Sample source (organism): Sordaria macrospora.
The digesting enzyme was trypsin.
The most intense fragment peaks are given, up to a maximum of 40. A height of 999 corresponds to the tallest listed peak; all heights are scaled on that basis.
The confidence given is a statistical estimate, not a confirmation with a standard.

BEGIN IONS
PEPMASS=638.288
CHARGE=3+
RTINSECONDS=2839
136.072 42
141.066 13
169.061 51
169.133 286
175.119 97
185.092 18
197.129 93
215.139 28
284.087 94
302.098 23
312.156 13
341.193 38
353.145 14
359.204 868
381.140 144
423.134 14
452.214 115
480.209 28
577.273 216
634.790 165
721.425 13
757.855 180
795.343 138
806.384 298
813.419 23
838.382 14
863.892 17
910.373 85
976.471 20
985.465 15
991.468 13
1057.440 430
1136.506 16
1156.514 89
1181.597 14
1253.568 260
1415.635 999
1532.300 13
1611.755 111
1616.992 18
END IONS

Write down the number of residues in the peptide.
It contains 16 residues.

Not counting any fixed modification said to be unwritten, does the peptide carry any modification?
Yes, this peptide carries carbamidomethylation on C8.

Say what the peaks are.
175.12: y1 +R
359.20: y3 +PS
577.27: y9^2+
634.79: y10^2+ +D
1415.64: y11 +F
757.86: y12^2+ +V
1611.76: y13 +P
806.38: y13^2+
863.89: y14^2+ +D
302.10: b3 +EGD
341.19: y3-H2O
813.42: y7-NH3
1136.51: y9-NH3
169.06: b2-H2O
284.09: b3-H2O
381.14: b4-H2O
480.21: b5-H2O
169.13: internal PV-CO
185.09: internal PS
197.13: internal PV
312.16: internal DPV
423.13: internal FDC[+57.0215]

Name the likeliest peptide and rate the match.
1. EGDPVFDC[+57.0215]YSLRDPSR (prob. 99%)

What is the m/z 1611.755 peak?
m/z 1611.755: y13, the last 13 residues (PVFDCYSLRDPSR), charge 1+.

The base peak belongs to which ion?
m/z 1415.635: y11, the last 11 residues (FDCYSLRDPSR), charge 1+.

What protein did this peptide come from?
ubiquitinyl hydrolase 1 (SMACR_08750, A0A8S9A009), residues 31 to 46.